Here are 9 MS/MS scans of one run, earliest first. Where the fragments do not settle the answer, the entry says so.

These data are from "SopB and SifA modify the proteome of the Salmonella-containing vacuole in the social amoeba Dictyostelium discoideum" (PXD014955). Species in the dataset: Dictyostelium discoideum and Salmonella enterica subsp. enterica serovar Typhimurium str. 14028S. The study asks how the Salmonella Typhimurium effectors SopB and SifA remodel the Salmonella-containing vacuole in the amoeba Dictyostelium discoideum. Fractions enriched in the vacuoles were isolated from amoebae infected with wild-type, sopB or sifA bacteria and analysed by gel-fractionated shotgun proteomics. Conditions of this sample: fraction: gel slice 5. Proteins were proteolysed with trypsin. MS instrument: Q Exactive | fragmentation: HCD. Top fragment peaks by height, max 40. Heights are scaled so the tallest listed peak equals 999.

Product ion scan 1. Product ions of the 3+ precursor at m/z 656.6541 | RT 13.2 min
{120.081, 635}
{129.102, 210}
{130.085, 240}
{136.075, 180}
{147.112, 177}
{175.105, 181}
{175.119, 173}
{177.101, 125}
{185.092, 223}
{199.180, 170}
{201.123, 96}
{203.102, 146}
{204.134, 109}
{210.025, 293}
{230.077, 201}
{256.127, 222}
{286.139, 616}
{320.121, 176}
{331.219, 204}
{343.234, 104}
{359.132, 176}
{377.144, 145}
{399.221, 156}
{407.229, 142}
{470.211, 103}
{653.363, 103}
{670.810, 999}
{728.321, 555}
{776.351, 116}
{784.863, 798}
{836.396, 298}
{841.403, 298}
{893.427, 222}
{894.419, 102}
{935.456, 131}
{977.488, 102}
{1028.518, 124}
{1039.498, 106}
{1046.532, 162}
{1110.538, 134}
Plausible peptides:
1) GDIIIDGGNSLYTDSDRR with an M+1 precursor (confidence 0.90)
Monoisotopic mass: 1965.9392 Da
Share of listed intensity explained: 46%
Backbone bonds with an ion: 6 of 17
Taxon: Dictyostelium discoideum
Residues whose order the peaks leave open: G1-I3, G7-D16
Peaks accounted for: y1 at 175.119 | y2 at 331.219 | y12^2 at 670.810 | y13^2 at 728.321 | y14^2 at 784.863 | y15^2 at 841.403 | b3 at 286.139 | b4 at 399.221 | y14-NH3^2 at 776.351 | internal-SL at 201.123 | internal-DGG at 230.077 | imm(Y) at 136.075

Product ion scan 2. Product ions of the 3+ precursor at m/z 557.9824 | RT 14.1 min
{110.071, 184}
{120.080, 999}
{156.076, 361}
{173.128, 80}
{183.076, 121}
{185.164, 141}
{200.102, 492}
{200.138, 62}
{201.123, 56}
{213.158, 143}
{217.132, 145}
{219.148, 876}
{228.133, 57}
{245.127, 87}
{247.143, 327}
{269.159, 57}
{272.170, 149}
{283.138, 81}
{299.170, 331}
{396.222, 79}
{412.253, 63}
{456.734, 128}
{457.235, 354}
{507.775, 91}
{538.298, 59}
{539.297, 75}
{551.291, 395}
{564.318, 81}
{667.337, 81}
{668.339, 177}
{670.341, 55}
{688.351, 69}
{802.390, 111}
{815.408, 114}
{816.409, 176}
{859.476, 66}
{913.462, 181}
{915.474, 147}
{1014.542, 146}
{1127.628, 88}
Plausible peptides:
1) FVAQVIVLNHPGQIH (confidence 0.99)
Monoisotopic mass: 1670.9257 Da
Precursor error: -0.2 ppm
Share of listed intensity explained: 72%
Backbone bonds with an ion: 9 of 14
Residues whose order the peaks leave open: F1-V2, A3-V5, P11-Q13
Peaks accounted for: y1 at 156.076 | y2 at 269.159 | y5 at 551.291 | y6 at 688.351 | y7 at 802.390 | y8 at 915.474 | y9 at 1014.542 | y9^2 at 507.775 | y10 at 1127.628 | y10^2 at 564.318 | b2 at 247.143 | a2 at 219.148 | internal-VI-CO at 185.164 | internal-AQ at 200.102 | internal-QV-CO at 200.138 | internal-VI at 213.158 | internal-QV at 228.133 | internal-PGQ at 283.138 | internal-VAQ at 299.170 | internal-PGQI at 396.222 | internal-AQVI at 412.253 | imm(H) at 110.071 | imm(F) at 120.080

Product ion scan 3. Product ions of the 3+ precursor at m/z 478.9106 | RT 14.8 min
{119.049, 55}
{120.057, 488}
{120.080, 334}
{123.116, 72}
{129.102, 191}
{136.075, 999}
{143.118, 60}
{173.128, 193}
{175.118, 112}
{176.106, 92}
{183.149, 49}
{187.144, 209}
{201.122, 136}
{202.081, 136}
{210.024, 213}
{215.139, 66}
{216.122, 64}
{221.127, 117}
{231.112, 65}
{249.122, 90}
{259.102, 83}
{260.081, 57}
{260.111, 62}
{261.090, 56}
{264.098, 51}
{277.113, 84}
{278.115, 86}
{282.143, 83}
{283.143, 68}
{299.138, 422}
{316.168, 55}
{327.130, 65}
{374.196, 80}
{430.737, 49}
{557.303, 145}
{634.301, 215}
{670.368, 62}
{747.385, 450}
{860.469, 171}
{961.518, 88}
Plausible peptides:
1) YYFTIID(-18.01)APGHR (confidence 0.85)
Monoisotopic mass: 1433.7092 Da
Precursor error: +0.5 ppm
Share of listed intensity explained: 59%
Backbone bonds with an ion: 6 of 11
Residues whose order the peaks leave open: D7-H11
Peaks accounted for: y1 at 175.118 | y6 at 634.301 | y7 at 747.385 | y7^2 at 374.196 | y8 at 860.469 | y8^2 at 430.737 | y9 at 961.518 | b2 at 327.130 | a2 at 299.138 | internal-TI-CO at 187.144 | internal-TI at 215.139 | internal-FT-CO at 221.127 | internal-FT-H2O at 231.112 | internal-FT at 249.122 | internal-ID(-18.01)A at 282.143 | imm(F) at 120.080 | imm(Y) at 136.075

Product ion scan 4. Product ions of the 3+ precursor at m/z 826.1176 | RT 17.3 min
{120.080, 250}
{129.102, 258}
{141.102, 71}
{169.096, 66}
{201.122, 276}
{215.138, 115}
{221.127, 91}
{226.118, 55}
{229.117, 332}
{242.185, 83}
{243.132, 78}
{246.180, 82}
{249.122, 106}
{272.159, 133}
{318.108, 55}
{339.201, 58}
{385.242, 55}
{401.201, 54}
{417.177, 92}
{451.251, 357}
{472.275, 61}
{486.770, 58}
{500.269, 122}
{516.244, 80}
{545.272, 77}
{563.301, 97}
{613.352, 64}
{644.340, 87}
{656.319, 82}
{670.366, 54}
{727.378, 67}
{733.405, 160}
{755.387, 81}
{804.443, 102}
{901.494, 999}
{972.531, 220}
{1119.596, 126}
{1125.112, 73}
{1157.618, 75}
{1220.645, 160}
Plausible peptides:
1) VETGIIKP(+15.99)GM(+15.99)VVTFAPAGLSTEVK (confidence 0.70)
Peaks accounted for: y2 at 246.180 | y5 at 563.301 | y7 at 733.405 | y8 at 804.443 | y9 at 901.494 | y9^2 at 451.251 | y10 at 972.531 | y10^2 at 486.770 | y11 at 1119.596 | y12 at 1220.645 | b2 at 229.117 | b5 at 500.269 | b6 at 613.352 | b11 at 1157.618 | y1-H2O at 129.102 | b13-H2O^2 at 670.366 | a2 at 201.122 | a5 at 472.275 | internal-AP-CO at 141.102 | internal-AP at 169.096 | internal-TF-CO at 221.127 | internal-PAG at 226.118 | internal-IK at 242.185 | internal-TF at 249.122 | internal-TGI at 272.159 | internal-P(+15.99)GM(+15.99) at 318.108 | internal-PAGL at 339.201 | internal-TGII at 385.242 | internal-ETGI at 401.201 | internal-P(+15.99)GM(+15.99)V at 417.177 | internal-P(+15.99)GM(+15.99)VV at 516.244 | imm(F) at 120.080

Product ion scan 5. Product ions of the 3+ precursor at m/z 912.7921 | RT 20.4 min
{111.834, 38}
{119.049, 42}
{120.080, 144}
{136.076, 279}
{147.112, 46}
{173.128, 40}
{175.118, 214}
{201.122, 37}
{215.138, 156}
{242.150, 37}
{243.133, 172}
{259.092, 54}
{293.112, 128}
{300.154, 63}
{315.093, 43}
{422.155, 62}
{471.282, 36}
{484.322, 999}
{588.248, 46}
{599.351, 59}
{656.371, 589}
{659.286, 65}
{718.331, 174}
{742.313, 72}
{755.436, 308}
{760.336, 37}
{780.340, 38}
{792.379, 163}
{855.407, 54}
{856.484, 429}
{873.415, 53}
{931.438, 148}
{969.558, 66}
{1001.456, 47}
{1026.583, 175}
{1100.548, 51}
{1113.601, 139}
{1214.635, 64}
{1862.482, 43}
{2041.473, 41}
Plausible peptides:
1) LEEDTATIQVYEETSGLTVGDPVLR with an M+1 precursor (confidence 0.99)
Monoisotopic mass: 2734.3549 Da
Share of listed intensity explained: 77%
Backbone bonds with an ion: 14 of 24
Taxon: Dictyostelium discoideum
Residues whose order the peaks leave open: L1-E2, E3-T5, Q9-V10, Y11-S15, P22-L24
Peaks accounted for: y1 at 175.118 | y4 at 484.322 | y5 at 599.351 | y6 at 656.371 | y7 at 755.436 | y8 at 856.484 | y9 at 969.558 | y10 at 1026.583 | b2 at 243.133 | b5 at 588.248 | b6 at 659.286 | b7 at 760.336 | b8 at 873.415 | b10 at 1100.548 | b7-H2O at 742.313 | b8-H2O at 855.407 | a2 at 215.138 | internal-TV-CO at 173.128 | internal-TV at 201.122 | internal-IQ at 242.150 | internal-EE at 259.092 | internal-YE at 293.112 | internal-YEE at 422.155 | imm(Y) at 136.076

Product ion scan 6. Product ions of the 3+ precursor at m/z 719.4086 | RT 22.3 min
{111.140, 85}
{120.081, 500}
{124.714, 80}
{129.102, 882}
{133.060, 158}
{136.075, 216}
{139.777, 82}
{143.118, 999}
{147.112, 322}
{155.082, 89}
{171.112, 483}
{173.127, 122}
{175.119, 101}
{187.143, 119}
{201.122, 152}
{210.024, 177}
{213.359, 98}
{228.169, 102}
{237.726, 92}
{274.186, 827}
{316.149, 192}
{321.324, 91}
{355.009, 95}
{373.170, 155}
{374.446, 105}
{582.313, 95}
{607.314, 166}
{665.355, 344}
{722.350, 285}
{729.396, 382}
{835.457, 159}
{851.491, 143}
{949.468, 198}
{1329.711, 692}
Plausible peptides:
1) GISDILVKPGLINLDFADVR with an M+1 precursor (confidence 0.90)
Monoisotopic mass: 2154.2049 Da
Share of listed intensity explained: 66%
Backbone bonds with an ion: 9 of 19
Taxon: Dictyostelium discoideum
Residues whose order the peaks leave open: G1-I2, S3-D4, I5-V7, P9-I12, N13-L14, F16-D18
Peaks accounted for: y1 at 175.119 | y2 at 274.186 | y5 at 607.314 | y6 at 722.350 | y8 at 949.468 | y12 at 1329.711 | y12^2 at 665.355 | y13^2 at 729.396 | b2 at 171.112 | b4 at 373.170 | a2 at 143.118 | internal-PG at 155.082 | internal-IS-CO at 173.127 | internal-IS at 201.122 | internal-VK at 228.169 | internal-ISD at 316.149 | imm(F) at 120.081

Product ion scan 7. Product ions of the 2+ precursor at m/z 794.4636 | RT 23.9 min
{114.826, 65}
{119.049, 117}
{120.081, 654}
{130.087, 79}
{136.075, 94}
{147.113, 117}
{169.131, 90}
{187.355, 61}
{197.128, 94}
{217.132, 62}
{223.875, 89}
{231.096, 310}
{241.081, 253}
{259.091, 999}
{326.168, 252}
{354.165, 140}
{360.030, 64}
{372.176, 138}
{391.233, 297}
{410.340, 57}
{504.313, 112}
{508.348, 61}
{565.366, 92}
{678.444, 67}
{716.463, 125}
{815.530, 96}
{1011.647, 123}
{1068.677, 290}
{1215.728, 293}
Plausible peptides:
1) EEIFGPVVVILPFK with an M+1 precursor (confidence 0.99)
Monoisotopic mass: 1585.9120 Da
Share of listed intensity explained: 81%
Backbone bonds with an ion: 9 of 13
Residues whose order the peaks leave open: P6-V7, V9-I10, P12-F13
Peaks accounted for: y1 at 147.113 | y3 at 391.233 | y4 at 504.313 | y6 at 716.463 | y7 at 815.530 | y9 at 1011.647 | y10 at 1068.677 | y11 at 1215.728 | b2 at 259.091 | b3 at 372.176 | y1-NH3 at 130.087 | b2-H2O at 241.081 | b3-H2O at 354.165 | a2 at 231.096 | internal-PV-CO at 169.131 | internal-PV at 197.128 | internal-PVVVI at 508.348 | imm(F) at 120.081

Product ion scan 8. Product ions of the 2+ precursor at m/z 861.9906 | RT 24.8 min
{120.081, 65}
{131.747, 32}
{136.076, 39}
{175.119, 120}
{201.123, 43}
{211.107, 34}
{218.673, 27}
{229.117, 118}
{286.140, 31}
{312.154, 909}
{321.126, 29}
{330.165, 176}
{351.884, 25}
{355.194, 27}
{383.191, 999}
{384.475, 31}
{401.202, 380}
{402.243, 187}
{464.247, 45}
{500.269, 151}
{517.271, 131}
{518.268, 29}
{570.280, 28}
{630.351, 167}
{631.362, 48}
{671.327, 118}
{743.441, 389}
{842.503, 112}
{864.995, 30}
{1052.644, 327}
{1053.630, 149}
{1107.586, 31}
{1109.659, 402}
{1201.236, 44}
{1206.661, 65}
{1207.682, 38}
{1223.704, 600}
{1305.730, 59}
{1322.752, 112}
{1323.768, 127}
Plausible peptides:
1) (+27.99)-TVTAVNGPLVILDNIR (confidence 0.90)
Monoisotopic mass: 1721.9676 Da
Precursor error: -0.5 ppm
Share of listed intensity explained: 85%
Backbone bonds with an ion: 12 of 15
Taxon: Dictyostelium discoideum
Residues whose order the peaks leave open: T1-V2, P8-L9, N14-I15
Peaks accounted for: y1 at 175.119 | y3 at 402.243 | y4 at 517.271 | y5 at 630.351 | y6 at 743.441 | y7 at 842.503 | y9 at 1052.644 | y10 at 1109.659 | y11 at 1223.704 | b2 at 229.117 | b3 at 330.165 | b4 at 401.202 | b5 at 500.269 | b7 at 671.327 | y11-NH3 at 1206.661 | y12-NH3 at 1305.730 | b2-H2O at 211.107 | b3-H2O at 312.154 | b4-H2O at 383.191 | a2 at 201.123

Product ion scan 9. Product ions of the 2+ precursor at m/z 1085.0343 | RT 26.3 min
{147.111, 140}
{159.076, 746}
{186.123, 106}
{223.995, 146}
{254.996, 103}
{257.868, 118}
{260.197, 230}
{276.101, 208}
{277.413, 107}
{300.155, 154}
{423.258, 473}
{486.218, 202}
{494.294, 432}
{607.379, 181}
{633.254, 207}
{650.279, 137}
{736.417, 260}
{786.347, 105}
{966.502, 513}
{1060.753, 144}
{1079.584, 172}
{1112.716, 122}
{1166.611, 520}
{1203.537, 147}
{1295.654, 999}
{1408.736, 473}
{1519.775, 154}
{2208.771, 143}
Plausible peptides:
1) ADLE(+57.02)M(+15.99)QIESLTEELAYLK (confidence 0.70)
Peaks accounted for: y1 at 147.111 | y2 at 260.197 | y3 at 423.258 | y4 at 494.294 | y5 at 607.379 | y6 at 736.417 | y8 at 966.502 | y9 at 1079.584 | y10 at 1166.611 | y11 at 1295.654 | y12 at 1408.736 | b3 at 300.155 | b4 at 486.218 | b5 at 633.254 | b10 at 1203.537 | y13-NH3 at 1519.775 | a2 at 159.076 | internal-M(+15.99)Q at 276.101